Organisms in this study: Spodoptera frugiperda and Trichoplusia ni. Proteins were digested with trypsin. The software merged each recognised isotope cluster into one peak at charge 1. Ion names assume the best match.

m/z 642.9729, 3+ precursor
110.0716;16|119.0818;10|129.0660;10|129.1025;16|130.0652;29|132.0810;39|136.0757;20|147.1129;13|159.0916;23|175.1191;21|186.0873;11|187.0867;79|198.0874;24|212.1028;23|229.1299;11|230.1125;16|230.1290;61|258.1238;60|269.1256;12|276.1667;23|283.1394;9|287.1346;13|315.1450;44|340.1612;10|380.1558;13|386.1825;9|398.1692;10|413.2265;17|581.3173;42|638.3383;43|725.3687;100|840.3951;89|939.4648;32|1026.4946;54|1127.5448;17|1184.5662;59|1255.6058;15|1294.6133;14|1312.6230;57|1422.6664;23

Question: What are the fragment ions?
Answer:
725.3687	y7
840.3951	y8
230.1290	a2
258.1238	b2
1184.5662	y12
1312.6230	y14
1026.4946	y10
315.1450	b3
638.3383	y6
581.3173	y5
939.4648	y9
1422.6664	y15-H2O
276.1667	y2
212.1028	internal TQ-H2O
159.0916	imm. W
175.1191	y1
413.2265	y3
1127.5448	y11
230.1125	internal TQ
110.0716	imm. H
1255.6058	y13
1294.6133	y14-H2O
287.1346	internal TQG
269.1256	internal TQG-H2O
186.0873	internal QG
129.0660	internal GA
386.1825	b4

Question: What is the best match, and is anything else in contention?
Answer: AWGATQGAGTSVDSGPAHTR (almost certain)

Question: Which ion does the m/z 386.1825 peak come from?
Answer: m/z 386.1825, ion b4, the first 4 residues (AWGA), charge 1+.

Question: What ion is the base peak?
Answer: Peak at m/z 725.3687, assigned y7: the last 7 residues (SGPAHTR), charge 1+.